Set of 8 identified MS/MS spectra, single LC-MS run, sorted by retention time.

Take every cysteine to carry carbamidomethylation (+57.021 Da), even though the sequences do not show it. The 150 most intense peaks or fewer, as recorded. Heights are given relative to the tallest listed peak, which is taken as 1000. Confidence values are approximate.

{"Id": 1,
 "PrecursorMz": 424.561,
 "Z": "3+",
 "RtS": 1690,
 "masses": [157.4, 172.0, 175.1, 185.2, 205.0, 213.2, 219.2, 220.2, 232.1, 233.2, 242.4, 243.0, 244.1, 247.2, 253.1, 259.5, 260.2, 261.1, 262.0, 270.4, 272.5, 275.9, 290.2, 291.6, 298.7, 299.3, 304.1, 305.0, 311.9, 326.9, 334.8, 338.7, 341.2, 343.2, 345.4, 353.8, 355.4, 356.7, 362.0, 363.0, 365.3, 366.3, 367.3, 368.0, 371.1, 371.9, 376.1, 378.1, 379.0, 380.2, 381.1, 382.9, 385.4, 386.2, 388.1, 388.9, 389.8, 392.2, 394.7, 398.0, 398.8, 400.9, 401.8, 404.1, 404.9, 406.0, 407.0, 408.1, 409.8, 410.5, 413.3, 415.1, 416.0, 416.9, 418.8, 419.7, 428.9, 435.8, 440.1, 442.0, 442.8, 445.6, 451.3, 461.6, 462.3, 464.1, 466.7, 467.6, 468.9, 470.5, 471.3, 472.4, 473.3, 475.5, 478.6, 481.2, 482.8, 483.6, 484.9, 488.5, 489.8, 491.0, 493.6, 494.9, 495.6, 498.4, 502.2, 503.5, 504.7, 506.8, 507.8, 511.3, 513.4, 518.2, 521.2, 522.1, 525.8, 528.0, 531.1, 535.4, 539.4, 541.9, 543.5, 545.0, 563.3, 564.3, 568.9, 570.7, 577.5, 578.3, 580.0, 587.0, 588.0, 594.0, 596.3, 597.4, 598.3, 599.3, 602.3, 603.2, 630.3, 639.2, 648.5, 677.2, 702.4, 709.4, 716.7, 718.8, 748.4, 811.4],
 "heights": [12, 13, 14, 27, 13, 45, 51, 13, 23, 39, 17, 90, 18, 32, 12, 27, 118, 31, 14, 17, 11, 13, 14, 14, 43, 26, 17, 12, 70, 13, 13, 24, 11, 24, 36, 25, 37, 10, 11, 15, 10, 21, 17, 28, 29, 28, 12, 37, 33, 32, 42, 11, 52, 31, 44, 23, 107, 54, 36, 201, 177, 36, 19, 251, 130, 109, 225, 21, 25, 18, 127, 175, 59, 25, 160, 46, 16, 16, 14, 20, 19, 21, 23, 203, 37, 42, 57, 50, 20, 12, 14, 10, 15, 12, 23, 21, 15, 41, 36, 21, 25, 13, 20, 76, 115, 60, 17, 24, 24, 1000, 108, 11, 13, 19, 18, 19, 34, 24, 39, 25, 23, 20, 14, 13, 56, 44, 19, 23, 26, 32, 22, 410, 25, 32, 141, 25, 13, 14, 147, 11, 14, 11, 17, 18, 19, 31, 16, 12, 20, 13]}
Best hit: VCGFVIGNLHR
Conf.: confident, 99%
Modifications: only the fixed ones | Calculated monoisotopic mass: 1270.6605 Da | Share of listed intensity explained: 28% | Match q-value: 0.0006
Marked peaks:
539.4,y4
596.3,y5
709.4,y6
506.8,y9 2+
587.0,y10 2+
260.2,b2
464.1,b4
563.3,b5
418.8,p-H2O 3+
597.4,y5 iso1

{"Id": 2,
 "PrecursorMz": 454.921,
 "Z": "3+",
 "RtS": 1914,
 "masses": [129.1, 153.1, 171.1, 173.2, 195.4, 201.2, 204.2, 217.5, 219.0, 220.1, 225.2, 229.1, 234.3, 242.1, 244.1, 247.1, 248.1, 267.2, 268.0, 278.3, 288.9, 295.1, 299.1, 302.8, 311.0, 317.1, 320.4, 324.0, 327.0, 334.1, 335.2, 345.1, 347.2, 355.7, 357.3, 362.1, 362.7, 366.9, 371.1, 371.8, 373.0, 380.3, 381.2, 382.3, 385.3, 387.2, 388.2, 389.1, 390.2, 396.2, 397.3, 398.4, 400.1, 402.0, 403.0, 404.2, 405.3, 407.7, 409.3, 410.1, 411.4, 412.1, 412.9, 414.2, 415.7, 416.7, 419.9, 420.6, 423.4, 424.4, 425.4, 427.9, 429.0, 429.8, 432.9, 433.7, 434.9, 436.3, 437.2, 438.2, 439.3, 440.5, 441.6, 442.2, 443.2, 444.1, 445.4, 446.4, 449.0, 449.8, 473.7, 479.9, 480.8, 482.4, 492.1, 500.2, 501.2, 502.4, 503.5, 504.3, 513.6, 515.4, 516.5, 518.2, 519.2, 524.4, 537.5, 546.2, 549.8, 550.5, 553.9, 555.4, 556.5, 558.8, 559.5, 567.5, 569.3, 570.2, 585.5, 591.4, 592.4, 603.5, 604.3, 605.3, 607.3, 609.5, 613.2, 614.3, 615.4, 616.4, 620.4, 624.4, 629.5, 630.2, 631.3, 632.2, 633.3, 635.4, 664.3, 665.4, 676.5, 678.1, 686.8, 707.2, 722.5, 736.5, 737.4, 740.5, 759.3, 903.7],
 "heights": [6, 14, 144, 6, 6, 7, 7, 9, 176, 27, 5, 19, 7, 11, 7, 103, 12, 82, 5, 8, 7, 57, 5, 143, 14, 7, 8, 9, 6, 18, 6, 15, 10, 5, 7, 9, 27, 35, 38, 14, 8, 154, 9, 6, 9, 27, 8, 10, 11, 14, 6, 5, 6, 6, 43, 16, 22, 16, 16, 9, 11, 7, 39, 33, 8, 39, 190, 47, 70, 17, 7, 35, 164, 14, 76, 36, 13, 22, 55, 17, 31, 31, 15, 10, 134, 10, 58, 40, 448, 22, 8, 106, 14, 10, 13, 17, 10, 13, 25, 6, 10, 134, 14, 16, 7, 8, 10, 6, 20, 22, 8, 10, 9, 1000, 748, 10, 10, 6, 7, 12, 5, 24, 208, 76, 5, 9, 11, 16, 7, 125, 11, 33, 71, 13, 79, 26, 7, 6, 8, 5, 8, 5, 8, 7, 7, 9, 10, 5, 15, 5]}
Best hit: DMSALLKPAAAFK
Conf.: confident, 99%
Modifications: none | Calculated monoisotopic mass: 1361.7377 Da | Share of listed intensity explained: 51% | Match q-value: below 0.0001
Marked peaks:
436.3,y4
604.3,y6
302.8,y6 2+
366.9,y7 2+
423.4,y8 2+
479.9,y9 2+
515.4,y10 2+
558.8,y11 2+
624.4,y12 2+
247.1,b2
405.3,b4
631.3,b6
380.3,b7 2+
429.0,b8 2+
387.2,b4-H2O
419.9,b8-H2O 2+
219.0,a2 or y4 2+
449.0,p-H2O 3+
388.2,b4-H2O iso1
605.3,y6 iso1
632.2,b6 iso1

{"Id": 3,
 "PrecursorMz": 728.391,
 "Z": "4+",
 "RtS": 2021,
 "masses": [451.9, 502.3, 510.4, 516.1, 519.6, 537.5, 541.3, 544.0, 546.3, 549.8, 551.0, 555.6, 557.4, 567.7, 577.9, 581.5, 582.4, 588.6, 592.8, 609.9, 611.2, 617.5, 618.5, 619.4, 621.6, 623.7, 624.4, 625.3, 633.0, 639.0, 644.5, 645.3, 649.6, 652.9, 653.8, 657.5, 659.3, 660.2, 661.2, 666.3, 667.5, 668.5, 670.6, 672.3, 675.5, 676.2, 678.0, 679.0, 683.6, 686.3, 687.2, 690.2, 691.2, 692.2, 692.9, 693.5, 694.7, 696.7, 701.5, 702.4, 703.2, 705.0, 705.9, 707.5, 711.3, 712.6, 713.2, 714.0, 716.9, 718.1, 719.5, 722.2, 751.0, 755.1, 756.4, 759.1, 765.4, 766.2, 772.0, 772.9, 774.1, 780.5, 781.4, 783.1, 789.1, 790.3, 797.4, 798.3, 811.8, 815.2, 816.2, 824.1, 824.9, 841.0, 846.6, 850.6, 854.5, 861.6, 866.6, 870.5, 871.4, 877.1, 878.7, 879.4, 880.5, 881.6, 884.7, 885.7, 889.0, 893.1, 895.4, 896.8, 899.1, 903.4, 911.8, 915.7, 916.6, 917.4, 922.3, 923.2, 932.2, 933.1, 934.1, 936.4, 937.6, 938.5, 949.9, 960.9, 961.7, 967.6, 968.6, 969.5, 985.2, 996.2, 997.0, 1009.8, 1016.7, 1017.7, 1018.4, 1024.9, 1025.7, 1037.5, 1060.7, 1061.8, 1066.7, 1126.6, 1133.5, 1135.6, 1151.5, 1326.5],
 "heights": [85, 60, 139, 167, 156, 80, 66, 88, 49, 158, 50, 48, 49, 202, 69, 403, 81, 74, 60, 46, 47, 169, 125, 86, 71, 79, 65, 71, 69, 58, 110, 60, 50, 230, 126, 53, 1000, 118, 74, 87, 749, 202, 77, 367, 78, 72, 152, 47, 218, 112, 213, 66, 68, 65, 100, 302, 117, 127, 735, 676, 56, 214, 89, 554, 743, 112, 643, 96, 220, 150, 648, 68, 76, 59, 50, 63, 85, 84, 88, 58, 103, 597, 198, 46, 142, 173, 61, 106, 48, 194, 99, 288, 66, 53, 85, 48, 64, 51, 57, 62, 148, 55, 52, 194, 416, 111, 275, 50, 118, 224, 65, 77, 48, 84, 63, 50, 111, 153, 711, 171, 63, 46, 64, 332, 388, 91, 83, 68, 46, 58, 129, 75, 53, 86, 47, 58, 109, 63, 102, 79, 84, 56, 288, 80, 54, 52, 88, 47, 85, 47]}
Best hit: AGPHKIQGIGAGFVPDTLNTGVYDEIIK
Conf.: confident, 99%
Modifications: none | Calculated monoisotopic mass: 2909.5287 Da | Share of listed intensity explained: 26% | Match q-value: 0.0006
Marked peaks:
502.3,y4
617.5,y5
780.5,y6
879.4,y7
936.4,y8
1037.5,y9
1151.5,y10
683.6,y12 2+
451.9,b9 2+
667.5,b14 2+
824.1,b17 2+
880.5,b18 2+
937.6,b19 2+
659.3,b20 3+
1016.7,b21 2+
711.3,b22 3+
516.1,b11 2+ or b16 3+
781.4,y6 iso1

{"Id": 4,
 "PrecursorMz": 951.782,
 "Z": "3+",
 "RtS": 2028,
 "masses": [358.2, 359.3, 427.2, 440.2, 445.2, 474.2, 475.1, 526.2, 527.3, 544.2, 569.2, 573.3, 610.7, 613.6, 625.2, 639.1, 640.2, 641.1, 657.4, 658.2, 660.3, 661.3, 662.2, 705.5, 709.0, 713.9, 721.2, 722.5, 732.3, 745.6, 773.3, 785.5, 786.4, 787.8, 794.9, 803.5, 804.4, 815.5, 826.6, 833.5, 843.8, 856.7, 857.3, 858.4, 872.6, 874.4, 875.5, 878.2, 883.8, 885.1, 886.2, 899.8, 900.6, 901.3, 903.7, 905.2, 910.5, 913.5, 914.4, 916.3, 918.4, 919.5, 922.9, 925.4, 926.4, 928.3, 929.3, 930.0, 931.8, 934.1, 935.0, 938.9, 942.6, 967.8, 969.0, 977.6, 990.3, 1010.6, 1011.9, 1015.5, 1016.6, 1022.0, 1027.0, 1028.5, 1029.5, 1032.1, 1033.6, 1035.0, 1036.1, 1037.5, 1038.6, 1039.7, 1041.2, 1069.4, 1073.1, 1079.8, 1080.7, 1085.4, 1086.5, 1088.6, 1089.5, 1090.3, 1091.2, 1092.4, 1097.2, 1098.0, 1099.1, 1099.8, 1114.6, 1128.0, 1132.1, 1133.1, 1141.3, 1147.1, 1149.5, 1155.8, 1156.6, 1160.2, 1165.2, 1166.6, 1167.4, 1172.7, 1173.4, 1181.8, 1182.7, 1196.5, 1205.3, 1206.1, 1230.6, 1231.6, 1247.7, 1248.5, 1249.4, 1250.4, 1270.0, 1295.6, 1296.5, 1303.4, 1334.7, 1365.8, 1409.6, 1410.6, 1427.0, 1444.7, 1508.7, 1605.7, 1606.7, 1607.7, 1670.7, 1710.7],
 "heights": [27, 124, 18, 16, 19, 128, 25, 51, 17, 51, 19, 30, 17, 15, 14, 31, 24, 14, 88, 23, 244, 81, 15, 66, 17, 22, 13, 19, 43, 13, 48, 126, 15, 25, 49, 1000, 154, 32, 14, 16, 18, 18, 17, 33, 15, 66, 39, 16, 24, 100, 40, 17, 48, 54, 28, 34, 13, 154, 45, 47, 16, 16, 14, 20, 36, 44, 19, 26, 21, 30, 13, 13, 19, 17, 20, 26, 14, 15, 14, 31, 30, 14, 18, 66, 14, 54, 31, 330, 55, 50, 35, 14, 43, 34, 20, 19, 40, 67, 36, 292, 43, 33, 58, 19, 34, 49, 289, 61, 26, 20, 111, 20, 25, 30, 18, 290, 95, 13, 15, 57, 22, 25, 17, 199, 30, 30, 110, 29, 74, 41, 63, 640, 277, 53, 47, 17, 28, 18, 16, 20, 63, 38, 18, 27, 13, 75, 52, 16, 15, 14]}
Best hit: SVEEVLQDQGYPVNEEYTISVDPDK
Conf.: confident, 99%
Modifications: none | Calculated monoisotopic mass: 2852.3240 Da | Share of listed intensity explained: 62% | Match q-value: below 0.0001
Marked peaks:
359.3,y3
474.2,y4
573.3,y5
660.3,y6
773.3,y7
874.4,y8
1037.5,y9
1166.6,y10
1409.6,y12
705.5,y12 2+
1605.7,y14
803.5,y14 2+
885.1,y15 2+
913.5,y16 2+
977.6,y17 2+
1035.0,y18 2+
1099.1,y19 2+
1155.8,y20 2+
1205.3,y21 2+
544.2,b5
657.4,b6
785.5,b7
1028.5,b9
1085.4,b10
1444.7,b13
1230.6,b11-H2O
1088.6,b19-H2O 2+
1132.1,b20-H2O 2+
1181.8,b21-H2O 2+
1248.5,b11 or b22 2+
475.1,y4 iso1
658.2,b6 iso1
661.3,y6 iso1
786.4,b7 iso1
875.5,y8 iso1
1029.5,b9 iso1
1038.6,y9 iso1
1086.5,b10 iso1
1167.4,y10 iso1
1410.6,y12 iso1
1606.7,y14 iso1

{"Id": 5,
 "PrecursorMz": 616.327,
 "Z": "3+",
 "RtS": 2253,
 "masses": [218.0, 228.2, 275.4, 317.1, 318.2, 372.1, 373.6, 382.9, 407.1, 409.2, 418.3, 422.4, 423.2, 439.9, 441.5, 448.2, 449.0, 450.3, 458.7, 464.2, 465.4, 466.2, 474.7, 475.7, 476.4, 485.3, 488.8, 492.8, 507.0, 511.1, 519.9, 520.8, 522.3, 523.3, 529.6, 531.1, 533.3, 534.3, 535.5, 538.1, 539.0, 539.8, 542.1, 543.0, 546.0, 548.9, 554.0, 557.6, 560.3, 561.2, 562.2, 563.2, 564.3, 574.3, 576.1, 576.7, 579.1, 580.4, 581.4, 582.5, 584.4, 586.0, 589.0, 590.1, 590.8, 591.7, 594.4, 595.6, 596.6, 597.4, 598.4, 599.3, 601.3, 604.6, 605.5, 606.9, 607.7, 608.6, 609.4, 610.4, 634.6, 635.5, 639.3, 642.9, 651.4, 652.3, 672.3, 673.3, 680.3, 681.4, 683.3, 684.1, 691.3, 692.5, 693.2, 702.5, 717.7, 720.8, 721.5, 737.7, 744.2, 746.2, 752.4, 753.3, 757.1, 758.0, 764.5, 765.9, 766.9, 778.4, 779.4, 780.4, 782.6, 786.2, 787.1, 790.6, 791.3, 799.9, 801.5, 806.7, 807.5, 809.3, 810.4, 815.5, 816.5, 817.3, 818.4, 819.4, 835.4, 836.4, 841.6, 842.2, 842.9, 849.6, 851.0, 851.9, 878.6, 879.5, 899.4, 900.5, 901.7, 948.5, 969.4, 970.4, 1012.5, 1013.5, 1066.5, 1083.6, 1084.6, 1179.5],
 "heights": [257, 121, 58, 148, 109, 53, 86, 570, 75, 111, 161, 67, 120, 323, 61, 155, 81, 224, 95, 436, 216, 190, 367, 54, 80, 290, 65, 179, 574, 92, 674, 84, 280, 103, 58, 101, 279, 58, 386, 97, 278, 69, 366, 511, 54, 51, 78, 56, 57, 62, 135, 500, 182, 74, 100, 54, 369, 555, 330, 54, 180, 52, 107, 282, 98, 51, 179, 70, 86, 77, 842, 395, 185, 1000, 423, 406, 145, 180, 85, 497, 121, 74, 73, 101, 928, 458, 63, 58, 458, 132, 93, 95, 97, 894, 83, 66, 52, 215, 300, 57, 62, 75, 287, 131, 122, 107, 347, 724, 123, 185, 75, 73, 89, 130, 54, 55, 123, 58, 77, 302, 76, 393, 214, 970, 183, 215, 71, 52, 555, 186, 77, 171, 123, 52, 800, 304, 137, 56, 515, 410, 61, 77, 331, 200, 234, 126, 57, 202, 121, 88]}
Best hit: LPDAEILFIGSQVGMEK
Conf.: confident, 99%
Modifications: none | Calculated monoisotopic mass: 1845.9546 Da | Share of listed intensity explained: 30% | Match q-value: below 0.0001
Marked peaks:
407.1,y3
464.2,y4
563.2,y5
691.3,y6
778.4,y7
835.4,y8
418.3,y8 2+
948.5,y9
474.7,y9 2+
604.6,y11 2+
639.3,b6
752.4,b7
899.4,b8
450.3,b8 2+
1012.5,b9
507.0,b9 2+
535.5,b10 2+
579.1,b11 2+
642.9,b12 2+
692.5,b13 2+
720.8,b14 2+
851.0,b16 2+
610.4,p-H2O 3+
564.3,y5 iso1
753.3,b7 iso1
779.4,y7 iso1
836.4,y8 iso1
1013.5,b9 iso1

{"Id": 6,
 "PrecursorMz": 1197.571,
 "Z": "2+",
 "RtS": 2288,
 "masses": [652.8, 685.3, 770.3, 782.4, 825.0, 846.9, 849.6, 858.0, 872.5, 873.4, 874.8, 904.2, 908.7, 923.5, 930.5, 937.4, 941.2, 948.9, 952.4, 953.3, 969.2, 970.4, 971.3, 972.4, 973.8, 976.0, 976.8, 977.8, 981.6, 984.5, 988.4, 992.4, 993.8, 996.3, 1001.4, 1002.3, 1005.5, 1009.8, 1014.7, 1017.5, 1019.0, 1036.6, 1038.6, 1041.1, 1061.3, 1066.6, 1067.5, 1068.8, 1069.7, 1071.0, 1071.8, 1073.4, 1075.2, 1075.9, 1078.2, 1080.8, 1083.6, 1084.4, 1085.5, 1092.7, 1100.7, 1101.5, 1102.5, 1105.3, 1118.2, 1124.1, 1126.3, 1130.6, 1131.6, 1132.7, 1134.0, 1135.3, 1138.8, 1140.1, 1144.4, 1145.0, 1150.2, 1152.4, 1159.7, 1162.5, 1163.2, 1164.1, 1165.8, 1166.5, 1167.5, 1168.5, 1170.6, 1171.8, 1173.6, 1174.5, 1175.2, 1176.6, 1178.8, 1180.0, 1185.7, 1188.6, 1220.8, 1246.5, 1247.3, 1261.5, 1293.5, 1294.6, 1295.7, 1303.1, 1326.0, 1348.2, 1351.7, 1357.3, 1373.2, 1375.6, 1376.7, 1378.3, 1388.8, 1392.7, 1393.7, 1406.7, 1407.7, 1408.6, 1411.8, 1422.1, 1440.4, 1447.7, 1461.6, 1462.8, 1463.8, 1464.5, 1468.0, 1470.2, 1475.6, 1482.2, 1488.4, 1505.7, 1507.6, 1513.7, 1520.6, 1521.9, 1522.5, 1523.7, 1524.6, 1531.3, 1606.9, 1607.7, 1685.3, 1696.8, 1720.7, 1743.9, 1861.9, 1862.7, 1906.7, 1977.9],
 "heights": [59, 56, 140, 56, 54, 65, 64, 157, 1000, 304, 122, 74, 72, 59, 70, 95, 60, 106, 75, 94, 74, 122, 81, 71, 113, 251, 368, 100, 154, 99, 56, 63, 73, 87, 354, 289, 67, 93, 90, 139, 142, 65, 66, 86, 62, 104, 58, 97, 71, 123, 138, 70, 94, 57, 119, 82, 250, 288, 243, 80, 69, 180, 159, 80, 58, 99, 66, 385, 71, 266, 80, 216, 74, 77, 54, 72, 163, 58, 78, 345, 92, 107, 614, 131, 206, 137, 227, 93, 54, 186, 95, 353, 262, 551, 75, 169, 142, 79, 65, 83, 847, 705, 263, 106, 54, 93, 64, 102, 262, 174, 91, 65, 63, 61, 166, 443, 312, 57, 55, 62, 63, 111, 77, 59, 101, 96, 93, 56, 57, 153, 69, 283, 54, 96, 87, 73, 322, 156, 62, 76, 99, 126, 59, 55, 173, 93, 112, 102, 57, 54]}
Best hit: EDMLGQNSLLYEEPMNLIER
Conf.: confident, 99%
Modifications: none | Calculated monoisotopic mass: 2393.1243 Da | Share of listed intensity explained: 37% | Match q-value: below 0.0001
Marked peaks:
872.5,y7
1001.4,y8
1130.6,y9
1293.5,y10
1406.7,y11
1606.9,y13
1720.7,y14
988.4,b9
1101.5,b10
1393.7,b12
1522.5,b13
1977.9,b17
984.5,y8-NH3
1388.8,y11-H2O
770.3,b7-H2O
970.4,b9-H2O
1083.6,b10-H2O
1084.4,b10-NH3
1246.5,b11-H2O
1375.6,b12-H2O
1505.7,b13-NH3
1188.6,p-H2O 2+
873.4,y7 iso1
1085.5,b10-NH3 iso1
1102.5,b10 iso1
1131.6,y9 iso1
1247.3,b11-H2O iso1
1294.6,y10 iso1
1376.7,b12-H2O iso1
1407.7,y11 iso1
1523.7,b13 iso1

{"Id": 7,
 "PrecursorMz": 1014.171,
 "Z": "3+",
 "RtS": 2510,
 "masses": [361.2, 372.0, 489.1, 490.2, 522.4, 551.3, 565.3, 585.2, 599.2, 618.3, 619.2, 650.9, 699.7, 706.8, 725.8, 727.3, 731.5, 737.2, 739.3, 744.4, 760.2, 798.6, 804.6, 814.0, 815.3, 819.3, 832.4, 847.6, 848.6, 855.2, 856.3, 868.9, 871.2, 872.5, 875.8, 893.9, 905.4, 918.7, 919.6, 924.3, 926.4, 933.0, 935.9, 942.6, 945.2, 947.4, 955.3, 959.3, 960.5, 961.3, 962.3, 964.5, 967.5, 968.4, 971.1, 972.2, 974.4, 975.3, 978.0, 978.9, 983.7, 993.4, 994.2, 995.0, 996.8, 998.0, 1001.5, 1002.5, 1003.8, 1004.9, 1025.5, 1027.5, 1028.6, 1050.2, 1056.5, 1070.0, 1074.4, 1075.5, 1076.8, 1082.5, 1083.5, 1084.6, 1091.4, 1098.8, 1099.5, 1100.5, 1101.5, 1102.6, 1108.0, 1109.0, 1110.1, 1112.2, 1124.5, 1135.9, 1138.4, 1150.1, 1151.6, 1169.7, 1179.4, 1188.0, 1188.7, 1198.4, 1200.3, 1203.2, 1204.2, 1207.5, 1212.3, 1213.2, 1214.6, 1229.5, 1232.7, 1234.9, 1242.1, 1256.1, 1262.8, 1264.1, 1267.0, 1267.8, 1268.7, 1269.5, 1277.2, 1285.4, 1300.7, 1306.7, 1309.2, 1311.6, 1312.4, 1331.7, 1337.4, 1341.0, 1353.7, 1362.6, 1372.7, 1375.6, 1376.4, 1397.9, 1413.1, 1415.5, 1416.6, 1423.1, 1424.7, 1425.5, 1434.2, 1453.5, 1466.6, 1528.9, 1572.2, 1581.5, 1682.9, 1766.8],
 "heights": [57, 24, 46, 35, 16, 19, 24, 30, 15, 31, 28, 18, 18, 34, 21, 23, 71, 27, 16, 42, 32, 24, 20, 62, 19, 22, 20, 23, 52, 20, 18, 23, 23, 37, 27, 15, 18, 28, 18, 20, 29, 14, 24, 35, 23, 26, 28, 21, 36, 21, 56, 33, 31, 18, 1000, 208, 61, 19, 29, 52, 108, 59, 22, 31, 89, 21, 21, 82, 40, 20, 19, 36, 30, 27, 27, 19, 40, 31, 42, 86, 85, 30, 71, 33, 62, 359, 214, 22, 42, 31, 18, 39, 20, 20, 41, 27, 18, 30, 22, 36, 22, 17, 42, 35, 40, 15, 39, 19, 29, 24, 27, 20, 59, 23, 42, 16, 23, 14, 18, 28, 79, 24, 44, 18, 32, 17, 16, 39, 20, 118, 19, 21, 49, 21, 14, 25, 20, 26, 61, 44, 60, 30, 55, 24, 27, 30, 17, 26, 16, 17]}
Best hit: EKEEEVENIPTNVNDLLDDLLEQSVR
Conf.: confident, 99%
Modifications: none | Calculated monoisotopic mass: 3039.4884 Da | Share of listed intensity explained: 33% | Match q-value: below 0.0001
Marked peaks:
361.2,y3
618.3,y5
731.5,y6
1300.7,y11
971.1,y17 2+
744.4,b6
1100.5,b9
983.7,b17 2+
1341.0,b23 2+
1082.5,b9-H2O
1101.5,b9 iso1

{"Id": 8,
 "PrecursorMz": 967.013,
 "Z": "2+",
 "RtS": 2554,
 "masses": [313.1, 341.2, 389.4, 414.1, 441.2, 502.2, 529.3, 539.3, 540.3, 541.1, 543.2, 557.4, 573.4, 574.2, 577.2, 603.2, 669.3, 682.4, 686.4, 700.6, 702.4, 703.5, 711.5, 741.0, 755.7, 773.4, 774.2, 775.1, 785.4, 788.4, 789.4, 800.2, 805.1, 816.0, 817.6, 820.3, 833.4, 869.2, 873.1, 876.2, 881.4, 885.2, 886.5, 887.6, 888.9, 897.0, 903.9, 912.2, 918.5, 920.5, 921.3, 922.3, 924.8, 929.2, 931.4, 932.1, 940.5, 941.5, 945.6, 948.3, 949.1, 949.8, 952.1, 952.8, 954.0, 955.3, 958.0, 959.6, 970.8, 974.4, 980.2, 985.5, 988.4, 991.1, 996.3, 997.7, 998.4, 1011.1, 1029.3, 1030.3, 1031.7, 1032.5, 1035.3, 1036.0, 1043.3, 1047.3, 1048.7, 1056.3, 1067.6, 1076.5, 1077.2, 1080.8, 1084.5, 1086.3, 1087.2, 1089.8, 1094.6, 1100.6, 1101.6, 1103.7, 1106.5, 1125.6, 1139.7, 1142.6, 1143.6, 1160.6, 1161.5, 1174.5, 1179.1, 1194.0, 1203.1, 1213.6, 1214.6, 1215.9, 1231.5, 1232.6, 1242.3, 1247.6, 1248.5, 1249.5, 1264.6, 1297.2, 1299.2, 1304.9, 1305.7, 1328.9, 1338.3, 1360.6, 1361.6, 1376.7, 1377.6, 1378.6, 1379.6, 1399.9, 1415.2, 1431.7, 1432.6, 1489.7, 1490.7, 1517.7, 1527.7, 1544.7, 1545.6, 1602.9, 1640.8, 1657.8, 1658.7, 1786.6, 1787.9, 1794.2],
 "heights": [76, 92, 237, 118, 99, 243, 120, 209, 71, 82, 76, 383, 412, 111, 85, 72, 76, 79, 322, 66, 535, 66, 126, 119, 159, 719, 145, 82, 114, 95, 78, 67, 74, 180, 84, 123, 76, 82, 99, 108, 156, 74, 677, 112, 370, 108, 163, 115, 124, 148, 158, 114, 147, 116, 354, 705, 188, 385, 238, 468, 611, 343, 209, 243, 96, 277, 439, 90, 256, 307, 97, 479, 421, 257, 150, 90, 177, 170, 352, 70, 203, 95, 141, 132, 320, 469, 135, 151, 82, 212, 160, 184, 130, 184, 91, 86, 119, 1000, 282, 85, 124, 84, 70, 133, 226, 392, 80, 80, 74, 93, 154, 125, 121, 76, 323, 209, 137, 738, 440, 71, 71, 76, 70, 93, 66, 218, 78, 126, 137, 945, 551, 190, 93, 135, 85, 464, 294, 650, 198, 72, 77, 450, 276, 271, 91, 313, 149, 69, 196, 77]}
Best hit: SNELLEFDVIAEALIEK
Conf.: confident, 99%
Modifications: none | Calculated monoisotopic mass: 1932.0092 Da | Share of listed intensity explained: 50% | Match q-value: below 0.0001
Marked peaks:
502.2,y4
573.4,y5
702.4,y6
773.4,y7
886.5,y8
985.5,y9
1100.6,y10
1247.6,y11
1376.7,y12
1489.7,y13
1602.9,y14
557.4,b5
686.4,b6
833.4,b7
948.3,b8
1047.3,b9
1160.6,b10
1231.5,b11
1360.6,b12
1431.7,b13
1544.7,b14
1657.8,b15
313.1,b3-H2O
539.3,b5-H2O
669.3,b6-NH3
931.4,b8-NH3
1142.6,b10-H2O
1143.6,b10-NH3
1213.6,b11-H2O
1527.7,b14-NH3
1640.8,b15-NH3
529.3,a5
958.0,p-H2O 2+
574.2,y5 iso1
703.5,y6 iso1
774.2,y7 iso1
887.6,y8 iso1
1101.6,y10 iso1
1161.5,b10 iso1
1232.6,b11 iso1
1248.5,y11 iso1
1377.6,y12 iso1
1432.6,b13 iso1
1490.7,y13 iso1
1545.6,b14 iso1
1658.7,b15 iso1

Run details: Sample species: Eubacterium limosum. Cells lysed (RIPA, urea/thiourea), TCA precipitated, reduced, alkylated, trypsin digested; online 2D LC (high-pH C18 in 8 fractions, then low-pH C18) on Orbitrap Fusion, data-dependent MS/MS. Sample conditions: strain: ATCC 8486; genome: CP019962.1; material: cells; treatment: gamma-butyrobetaine as growth substrate; dose: 50 mM; medium: defined anaerobic low salt medium. Proteolytic enzyme: trypsin. Source instrument: Orbitrap Fusion. Fragments were measured at unit resolution, so match them within 0.5 m/z.